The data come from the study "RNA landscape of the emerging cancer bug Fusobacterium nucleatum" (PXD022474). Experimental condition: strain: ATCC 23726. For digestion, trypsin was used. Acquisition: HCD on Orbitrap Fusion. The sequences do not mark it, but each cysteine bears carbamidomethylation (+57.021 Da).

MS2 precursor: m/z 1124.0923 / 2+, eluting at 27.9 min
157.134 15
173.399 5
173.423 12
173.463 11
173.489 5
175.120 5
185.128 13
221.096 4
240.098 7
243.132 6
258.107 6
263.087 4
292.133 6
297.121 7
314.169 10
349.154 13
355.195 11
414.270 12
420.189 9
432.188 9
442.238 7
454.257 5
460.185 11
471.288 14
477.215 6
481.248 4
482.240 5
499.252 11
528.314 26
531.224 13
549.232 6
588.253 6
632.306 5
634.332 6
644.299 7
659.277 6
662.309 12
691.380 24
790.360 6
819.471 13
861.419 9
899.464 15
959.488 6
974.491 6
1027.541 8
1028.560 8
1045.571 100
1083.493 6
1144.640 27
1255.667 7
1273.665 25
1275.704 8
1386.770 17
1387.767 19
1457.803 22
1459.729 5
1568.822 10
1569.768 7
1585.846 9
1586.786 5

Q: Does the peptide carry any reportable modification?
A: No, nothing to report.

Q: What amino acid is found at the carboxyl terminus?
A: K, lysine.

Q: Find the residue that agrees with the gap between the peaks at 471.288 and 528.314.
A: The observed gap, 57.026, agrees with the residue mass of glycine (G), 57.021.

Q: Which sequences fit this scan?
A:
1. AIEQGYQALEVPEKYGGPGLK - near certain

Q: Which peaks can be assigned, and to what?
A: y4 = 414.27 | y5 = 471.29 | y6 = 528.31 | y7 = 691.38 | y8 = 819.47 | y10 = 1045.57 | y11 = 1144.64 | y12 = 1273.67 | y13 = 1386.77 | y14 = 1457.80 | y15 = 1585.85 | b2 = 185.13 | b3 = 314.17 | b4 = 442.24 | b5 = 499.25 | b6 = 662.31 | b7 = 790.36 | b8 = 861.42 | b9 = 974.49 | y10-H2O = 1027.54 | y10-NH3 = 1028.56 | y12-H2O = 1255.67 | y15-NH3 = 1568.82 | b5-H2O = 481.25 | b6-H2O = 644.30 | a2 = 157.13 | int. EQ-H2O = 240.10 | int. IE = 243.13 | int. EQ = 258.11 | int. PEK = 355.20 | int. GYQA = 420.19 | int. PEKYGG = 632.31 | y13 iso1 = 1387.77

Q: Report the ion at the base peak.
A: Peak m/z 1045.571 -> y10: the last 10 residues (PEKYGGPGLK), charge 1+.